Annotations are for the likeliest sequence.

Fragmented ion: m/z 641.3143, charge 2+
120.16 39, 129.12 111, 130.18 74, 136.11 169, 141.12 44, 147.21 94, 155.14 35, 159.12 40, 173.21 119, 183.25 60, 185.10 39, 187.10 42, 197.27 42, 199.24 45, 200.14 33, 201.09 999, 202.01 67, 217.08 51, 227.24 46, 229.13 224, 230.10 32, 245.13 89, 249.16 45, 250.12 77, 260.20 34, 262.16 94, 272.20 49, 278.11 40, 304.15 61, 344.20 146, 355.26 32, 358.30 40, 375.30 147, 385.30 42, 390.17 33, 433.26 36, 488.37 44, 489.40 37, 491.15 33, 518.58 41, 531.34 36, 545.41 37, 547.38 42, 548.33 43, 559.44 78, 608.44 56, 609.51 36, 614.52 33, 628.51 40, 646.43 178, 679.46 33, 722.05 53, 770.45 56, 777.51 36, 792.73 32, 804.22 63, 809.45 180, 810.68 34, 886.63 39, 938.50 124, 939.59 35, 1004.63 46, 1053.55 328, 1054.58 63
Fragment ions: 201.09 (a2), 1053.55 (y9), 229.13 (b2), 809.45 (y7), 646.43 (y6), 136.11 (immonium Y), 375.30 (y3), 344.20 (b3), 938.50 (y8), 129.12 (y1-H2O), 262.16 (y2), 147.21 (y1), 245.13 (y2-NH3), 559.44 (y5), 1054.58 (y9 isotope), 488.37 (y4), 358.30 (y3-NH3), 939.59 (y8 isotope)
Sequence: DLDEYSALLDK
Confidence: 99%
Modifications: none | Chemical formula: C56H88N12O22 | Monoisotopic mass: 1280.6136 Da | Error: +0.3 ppm | Share of listed intensity explained: 60% | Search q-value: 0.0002 | From protein: ATP-dependent RNA helicase DeaD (deaD, P57453) | Observed mass: 1280.614 Da

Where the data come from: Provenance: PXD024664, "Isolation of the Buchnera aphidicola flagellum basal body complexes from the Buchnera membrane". The sample under study is from Buchnera aphidicola str. APS (Acyrthosiphon pisum). Sample details: strain: APS (symbiont of Acyrthosiphon pisum); material: Buchnera cells isolated from pea aphids; host: Acyrthosiphon pisum line LSR1, 4th instar. Protease for the digest: trypsin. Acquired on Orbitrap Fusion. Fragments were measured at unit resolution, so match them within 0.5 m/z.